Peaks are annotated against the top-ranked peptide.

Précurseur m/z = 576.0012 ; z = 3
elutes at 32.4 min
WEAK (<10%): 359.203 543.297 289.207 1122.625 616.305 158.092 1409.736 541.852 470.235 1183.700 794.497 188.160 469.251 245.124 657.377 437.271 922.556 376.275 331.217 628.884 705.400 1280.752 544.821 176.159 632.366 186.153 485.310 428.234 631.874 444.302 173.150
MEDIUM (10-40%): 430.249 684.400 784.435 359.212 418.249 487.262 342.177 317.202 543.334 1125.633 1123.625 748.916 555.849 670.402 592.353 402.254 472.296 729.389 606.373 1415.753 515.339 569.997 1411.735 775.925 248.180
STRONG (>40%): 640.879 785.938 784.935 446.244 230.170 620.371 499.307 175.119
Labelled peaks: y1 175.119, y3 359.203, y4 487.262, y5 616.305, y6 729.389, y8 1183.700, y8²⁺ 592.353, y9 1280.752, y9²⁺ 640.879, y10²⁺ 705.400, b1 317.202, b2 446.244, b3 543.297, b5²⁺ 499.307, b6²⁺ 555.849, b7²⁺ 620.371, b8²⁺ 684.400, y1-NH3 158.092, y2-NH3 245.124, y3-NH3 342.177, y4-H2O 469.251, y4-NH3 470.235, y9-H2O²⁺ 631.874, y9-NH3²⁺ 632.366, b2-H2O 428.234, a1 289.207, a2 418.249, p-H2O³⁺ 569.997, internal PPK[+229.1629]LE 794.497, internal PPK[+229.1629]LEQ 922.556, cleaved tag 230.170
Proposed peptides:
1. [+229.1629]-SEPPK[+229.1629]LEQPSR [almost certain]
Monoisotopic mass: 1724.9827 Da
Precursor mass error: -0.5 ppm
Matched intensity: 56%
Backbone bonds with an ion: 8 of 10
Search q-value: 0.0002
Taxon: Drosophila melanogaster
Neutral mass: 1724.982 Da
Stretches of unproven order: P4-K5, P9-S10

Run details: Sampled organism(s): Drosophila melanogaster. The sample: run type: fraction series; strain: w1118; material: thorax (skeletal muscle), male; mixed conditions: age 1 week and 8 weeks; fraction: 10. Digestion enzyme: trypsin. Note that the data were acquired on Orbitrap Fusion with HCD fragmentation.